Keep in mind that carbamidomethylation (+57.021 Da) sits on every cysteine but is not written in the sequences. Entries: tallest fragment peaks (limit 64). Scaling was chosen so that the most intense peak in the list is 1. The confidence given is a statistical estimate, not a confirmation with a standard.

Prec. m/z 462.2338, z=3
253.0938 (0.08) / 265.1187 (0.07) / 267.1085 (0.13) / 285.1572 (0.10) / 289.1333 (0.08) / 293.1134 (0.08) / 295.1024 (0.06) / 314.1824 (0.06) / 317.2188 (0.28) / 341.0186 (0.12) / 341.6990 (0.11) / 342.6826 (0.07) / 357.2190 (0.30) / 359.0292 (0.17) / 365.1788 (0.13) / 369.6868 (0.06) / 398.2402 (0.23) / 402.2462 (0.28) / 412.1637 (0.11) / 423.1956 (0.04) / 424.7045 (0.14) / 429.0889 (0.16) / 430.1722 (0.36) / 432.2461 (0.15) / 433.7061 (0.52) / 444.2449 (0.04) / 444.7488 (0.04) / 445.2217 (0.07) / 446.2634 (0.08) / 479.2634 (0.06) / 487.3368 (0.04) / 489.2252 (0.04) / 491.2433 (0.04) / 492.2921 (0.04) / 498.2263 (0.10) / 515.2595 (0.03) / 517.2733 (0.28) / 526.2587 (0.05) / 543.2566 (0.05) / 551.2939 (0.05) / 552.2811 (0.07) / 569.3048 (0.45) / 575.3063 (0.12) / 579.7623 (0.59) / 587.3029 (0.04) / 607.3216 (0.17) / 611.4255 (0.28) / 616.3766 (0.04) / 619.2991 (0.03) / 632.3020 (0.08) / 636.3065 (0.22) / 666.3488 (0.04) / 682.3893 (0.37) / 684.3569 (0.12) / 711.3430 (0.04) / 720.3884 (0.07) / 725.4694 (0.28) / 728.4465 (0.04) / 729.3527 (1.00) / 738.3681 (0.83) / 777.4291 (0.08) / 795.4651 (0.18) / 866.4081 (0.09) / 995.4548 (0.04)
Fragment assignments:
- y(4)+, 402.2462
- y(5)+, 517.2733
- y(6)+, 632.3020
- y(7)+, 729.3527
- y(7)++, 365.1788
- y(8)+, 866.4081
- y(8)++, 433.7061
- y(9)+, 995.4548
- y(9)++, 498.2263
- y(10)++, 579.7623
- y(11)++, 636.3065
- y(7)-H2O+, 711.3430
- y(8)-H2O++, 424.7045
- y(9)-H2O++, 489.2252
- int. YEH-H2O, 412.1637
- int. YEH, 430.1722
- int. IYEH, 543.2566
Candidate: LIYEHPDN(deam)GGLR (confident)
Chemical formula: C61H93N17O20
Calculated mass: 1383.6783 Da
Backbone bonds with an ion: 8 of 11
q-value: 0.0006
Source protein: Amidohydrolase-related domain-containing protein (MXAN_5572, Q1D0W2)
Location: 26-37
Organism: Myxococcus xanthus
Precursor neutral mass: 1383.680 Da
Order not shown by the fragments: G9-R12

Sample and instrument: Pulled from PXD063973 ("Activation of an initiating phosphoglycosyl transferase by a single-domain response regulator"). Sampled organism(s): Myxococcus xanthus DK 1622. Protease: trypsin. Recorded with HCD fragmentation (instrument: Orbitrap Exploris 480).